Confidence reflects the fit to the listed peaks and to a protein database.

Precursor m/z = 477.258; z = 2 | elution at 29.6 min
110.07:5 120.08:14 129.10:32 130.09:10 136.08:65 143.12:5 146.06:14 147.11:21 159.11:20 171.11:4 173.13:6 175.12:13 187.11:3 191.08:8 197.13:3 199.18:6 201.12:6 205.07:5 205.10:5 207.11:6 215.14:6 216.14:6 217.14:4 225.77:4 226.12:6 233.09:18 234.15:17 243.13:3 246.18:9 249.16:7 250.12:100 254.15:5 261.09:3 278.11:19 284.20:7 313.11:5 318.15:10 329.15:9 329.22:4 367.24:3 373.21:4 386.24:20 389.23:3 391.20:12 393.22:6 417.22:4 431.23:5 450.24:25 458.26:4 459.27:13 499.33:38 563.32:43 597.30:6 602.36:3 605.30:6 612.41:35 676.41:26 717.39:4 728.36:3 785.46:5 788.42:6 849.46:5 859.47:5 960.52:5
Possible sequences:
- NYILGM(ox)VK	high
Modifications: oxidation on M6
Chemical formula: C43H72N10O12S
Theoretical neutral mass: 952.5052 Da
Explained intensity: 65%
Precursor neutral mass: 952.501 Da
Residues the ladder does not order: N1-Y2
Peak annotations: y1-H2O (129.10); y1-NH3 (130.09); Imm-Y (136.08); internal LG-CO (143.12); y1 (147.11); internal LG (171.11); internal GM(ox) (205.07); y2 (246.18); a2 (250.12); b2-NH3 (261.09); b2 (278.11); internal ILG (284.20); internal LGM(ox) (318.15); y3-CH4SO (329.22); y4-CH4SO (386.24); b3 (391.20); y3 (393.22); internal LGM(ox)V (417.22); internal ILGM(ox) (431.23); y4 (450.24); y5-CH4SO (499.33); y5 (563.32); y6-CH4SO (612.41); y6 (676.41)
Probable co-eluting peptide: SVGDLTAADLEGKR, 3+, precursor 477.92. Ions: y1 (175.12); b2 (187.11); y5 (602.36); y6 (717.39); y8 (859.47); y9 (960.52)

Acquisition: Sample from Triticum aestivum. Recorded for this sample: material: protoplasts; genotype: transient expression of TaSGT1-GFP; treatment: bait TaSGT1-GFP; time: 16 h after transfection; extract: immunoprecipitation eluate. Proteolytic enzyme: trypsin. Fragmentation: HCD.